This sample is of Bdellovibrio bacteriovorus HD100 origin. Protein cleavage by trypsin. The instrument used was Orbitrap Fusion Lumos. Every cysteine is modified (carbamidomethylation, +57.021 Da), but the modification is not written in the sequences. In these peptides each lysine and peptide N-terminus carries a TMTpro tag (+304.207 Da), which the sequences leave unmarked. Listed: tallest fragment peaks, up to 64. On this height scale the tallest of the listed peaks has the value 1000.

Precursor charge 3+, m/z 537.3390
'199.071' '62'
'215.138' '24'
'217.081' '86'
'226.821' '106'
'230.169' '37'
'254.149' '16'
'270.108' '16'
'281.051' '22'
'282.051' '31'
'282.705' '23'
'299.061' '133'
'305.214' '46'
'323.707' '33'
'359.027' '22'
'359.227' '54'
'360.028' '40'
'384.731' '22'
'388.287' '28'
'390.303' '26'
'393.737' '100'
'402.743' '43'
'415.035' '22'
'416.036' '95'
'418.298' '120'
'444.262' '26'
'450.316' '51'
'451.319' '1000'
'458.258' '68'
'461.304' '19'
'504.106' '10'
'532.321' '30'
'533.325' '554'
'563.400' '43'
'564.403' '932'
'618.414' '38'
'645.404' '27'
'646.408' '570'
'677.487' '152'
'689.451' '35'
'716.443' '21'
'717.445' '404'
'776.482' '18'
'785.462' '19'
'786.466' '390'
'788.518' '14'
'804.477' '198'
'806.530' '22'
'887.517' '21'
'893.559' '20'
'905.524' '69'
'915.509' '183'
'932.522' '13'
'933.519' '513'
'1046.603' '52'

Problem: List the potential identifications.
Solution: IDLASEIIK (very high)

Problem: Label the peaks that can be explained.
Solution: [(451.319, "y1"), (564.403, "y2"), (282.705, "y2++"), (677.487, "y3"), (806.530, "y4"), (893.559, "y5"), (418.298, "b1"), (533.325, "b2"), (646.408, "b3"), (717.445, "b4"), (804.477, "b5"), (933.519, "b6"), (1046.603, "b7"), (788.518, "y4-H2O"), (786.466, "b5-H2O"), (915.509, "b6-H2O"), (390.303, "a1"), (618.414, "a3"), (689.451, "a4"), (776.482, "a5"), (905.524, "a6"), (199.071, "int(SE-H2O)"), (217.081, "int(SE)"), (305.214, "whole tag")]

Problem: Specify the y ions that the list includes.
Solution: y1, y2, y3, y4 and y5.

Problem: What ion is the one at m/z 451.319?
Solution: The ion y1 gives the peak at m/z 451.319; it corresponds to the last residue (K), charge 1+.

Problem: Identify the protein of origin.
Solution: 4-hydroxy-tetrahydrodipicolinate synthase (dapA, Q6MRM9), residues 168 to 176.

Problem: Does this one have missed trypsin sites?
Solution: The peptide contains none.